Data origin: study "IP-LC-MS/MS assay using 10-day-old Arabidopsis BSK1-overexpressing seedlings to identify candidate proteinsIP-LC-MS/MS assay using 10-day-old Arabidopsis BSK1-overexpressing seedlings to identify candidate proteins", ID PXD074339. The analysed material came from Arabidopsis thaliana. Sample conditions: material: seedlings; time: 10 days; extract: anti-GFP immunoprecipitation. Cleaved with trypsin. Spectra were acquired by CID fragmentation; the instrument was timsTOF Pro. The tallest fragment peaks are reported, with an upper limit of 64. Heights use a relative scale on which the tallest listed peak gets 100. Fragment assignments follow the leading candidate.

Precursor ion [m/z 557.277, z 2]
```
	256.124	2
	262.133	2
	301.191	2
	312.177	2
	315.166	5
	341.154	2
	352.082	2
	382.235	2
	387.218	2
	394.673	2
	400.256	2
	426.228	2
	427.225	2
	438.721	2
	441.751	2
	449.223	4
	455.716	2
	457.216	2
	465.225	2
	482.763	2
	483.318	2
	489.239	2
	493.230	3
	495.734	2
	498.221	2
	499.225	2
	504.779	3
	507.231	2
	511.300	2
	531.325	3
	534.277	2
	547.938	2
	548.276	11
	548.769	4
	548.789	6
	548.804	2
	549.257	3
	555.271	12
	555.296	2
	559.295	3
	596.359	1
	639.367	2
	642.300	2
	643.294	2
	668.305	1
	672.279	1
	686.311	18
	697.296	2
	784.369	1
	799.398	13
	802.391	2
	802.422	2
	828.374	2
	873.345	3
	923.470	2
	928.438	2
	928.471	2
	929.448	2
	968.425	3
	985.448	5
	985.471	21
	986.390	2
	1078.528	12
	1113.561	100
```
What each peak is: {"312.18": "y2", "426.23": "y3", "555.27": "y4", "686.31": "y5", "799.40": "y6", "928.44": "y7", "985.45": "y8", "493.23": "y8 2+", "315.17": "b3", "559.30": "b5", "802.39": "b7", "668.31": "y5-H2O", "455.72": "y7-H2O 2+", "968.43": "y8-NH3", "784.37": "b7-H2O", "548.28": "precursor-H2O 2+", "548.77": "precursor-NH3 2+", "1113.56": "precursor", "929.45": "y7 isotope"}
Proposed sequence: KGELMENHR
Probability: 99%
Mods: none
Formula: C45H76N16O15S
Calculated mass: 1112.5397 Da
Backbone bonds with an ion: 7 of 8
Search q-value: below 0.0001
Order taken from the database: H8-R9